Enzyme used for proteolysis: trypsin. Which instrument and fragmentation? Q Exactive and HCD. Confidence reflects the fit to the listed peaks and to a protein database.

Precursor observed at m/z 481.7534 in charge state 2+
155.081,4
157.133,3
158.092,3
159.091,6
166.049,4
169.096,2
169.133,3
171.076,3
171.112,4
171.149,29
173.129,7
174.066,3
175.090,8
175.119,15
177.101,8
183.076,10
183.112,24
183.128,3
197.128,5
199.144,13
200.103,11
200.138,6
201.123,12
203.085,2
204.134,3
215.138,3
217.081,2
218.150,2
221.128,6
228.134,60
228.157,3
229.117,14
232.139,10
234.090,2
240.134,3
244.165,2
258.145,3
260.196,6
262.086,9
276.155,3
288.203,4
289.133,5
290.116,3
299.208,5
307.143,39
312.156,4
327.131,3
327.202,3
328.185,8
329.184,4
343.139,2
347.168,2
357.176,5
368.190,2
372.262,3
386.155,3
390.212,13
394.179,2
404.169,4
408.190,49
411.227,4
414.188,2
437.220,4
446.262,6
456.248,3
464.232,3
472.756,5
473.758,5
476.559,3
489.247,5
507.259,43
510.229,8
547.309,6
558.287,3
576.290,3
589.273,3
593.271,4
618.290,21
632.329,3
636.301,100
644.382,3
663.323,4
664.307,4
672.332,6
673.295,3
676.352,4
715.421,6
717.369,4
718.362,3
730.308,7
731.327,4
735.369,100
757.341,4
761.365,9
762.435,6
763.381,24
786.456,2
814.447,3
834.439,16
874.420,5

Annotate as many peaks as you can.
307.143,y2+
408.190,y3+
507.259,y4+
636.301,y5+
735.369,y6+
368.190,y6++
834.439,y7+
228.134,b3+
327.202,b4+
456.248,b5+
289.133,y2-H2O+
290.116,y2-NH3+
489.247,y4-H2O+
618.290,y5-H2O+
200.138,a3+
299.208,a4+
171.112,AV internal
171.149,VV-CO internal
173.129,VT-CO internal
183.112,VT-H2O internal
199.144,VV internal
201.123,VT internal
229.117,VE internal
234.090,TC[Carbamidomethyl]-CO internal
262.086,TC[Carbamidomethyl] internal
328.185,VVE internal

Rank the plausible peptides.
#1 GAVVEVTC[Carbamidomethyl]K, very strong, 99%

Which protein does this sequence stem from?
Extensin-2-like (LOC104216312, A0A1U7VE43, Nicotiana sylvestris), residues 414 to 422; the same sequence is also encoded elsewhere (other genes: 3).

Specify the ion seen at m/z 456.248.
m/z 456.248 is assigned as b5+, that is, the first 5 residues (GAVVE), charge 1+.

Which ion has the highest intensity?
The signal at m/z 735.369 corresponds to y6+, namely the last 6 residues (VEVTCK), charge 1+.

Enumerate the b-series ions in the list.
b3, b4 and b5.